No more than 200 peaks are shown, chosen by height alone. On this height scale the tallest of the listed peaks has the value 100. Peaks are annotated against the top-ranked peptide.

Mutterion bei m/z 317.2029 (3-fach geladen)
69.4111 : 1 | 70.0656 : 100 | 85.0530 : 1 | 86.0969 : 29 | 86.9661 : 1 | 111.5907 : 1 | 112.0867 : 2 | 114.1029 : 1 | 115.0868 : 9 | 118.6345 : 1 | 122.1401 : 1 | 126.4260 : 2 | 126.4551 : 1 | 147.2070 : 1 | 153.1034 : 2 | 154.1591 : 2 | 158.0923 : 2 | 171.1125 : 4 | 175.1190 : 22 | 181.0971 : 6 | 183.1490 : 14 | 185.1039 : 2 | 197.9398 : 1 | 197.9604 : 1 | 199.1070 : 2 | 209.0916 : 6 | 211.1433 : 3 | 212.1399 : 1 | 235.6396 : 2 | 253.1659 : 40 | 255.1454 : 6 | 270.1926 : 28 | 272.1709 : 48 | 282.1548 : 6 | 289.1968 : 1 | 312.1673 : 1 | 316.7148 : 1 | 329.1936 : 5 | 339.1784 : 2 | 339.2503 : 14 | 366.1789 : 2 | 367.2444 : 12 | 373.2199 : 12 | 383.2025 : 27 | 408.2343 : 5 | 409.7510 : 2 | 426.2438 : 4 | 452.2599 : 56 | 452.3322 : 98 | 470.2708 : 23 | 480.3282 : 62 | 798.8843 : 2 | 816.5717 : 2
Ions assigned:
y1 +R 175.1190
y2 +P 272.1709
y3 +T 373.2199
y4 +P 470.2708
y4^2 235.6396
b2 +LR 270.1926
b3 +P 367.2444
b4 +L 480.3282
b5^2 +P 289.1968
y1-NH3 158.0923
y2-NH3 255.1454
y4-H2O 452.2599
y7-H2O^2 409.7510
b2-NH3 253.1659
a3 339.2503
a4 452.3322
internal PT-CO 171.1125
internal PT-H2O 181.0971
internal PL-CO 183.1490
internal PT 199.1070
internal PL 211.1433
Imm-P 70.0656
Imm-L/I 86.0969
Imm-R-NH3 112.0867
Proposed sequence: LRPLPTPR
Match probability: 99%
Also possible: none in contention
Calculated mass: 948.5869 Da | Precursor mass error: -0.0 ppm | Matched intensity: 86% | Measured neutral mass: 948.587 Da

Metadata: The sample was prepared from Sordaria macrospora. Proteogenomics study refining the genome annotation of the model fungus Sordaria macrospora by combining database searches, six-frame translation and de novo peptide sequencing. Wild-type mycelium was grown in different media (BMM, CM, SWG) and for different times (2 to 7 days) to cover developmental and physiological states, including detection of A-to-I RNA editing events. Proteins were digested with trypsin.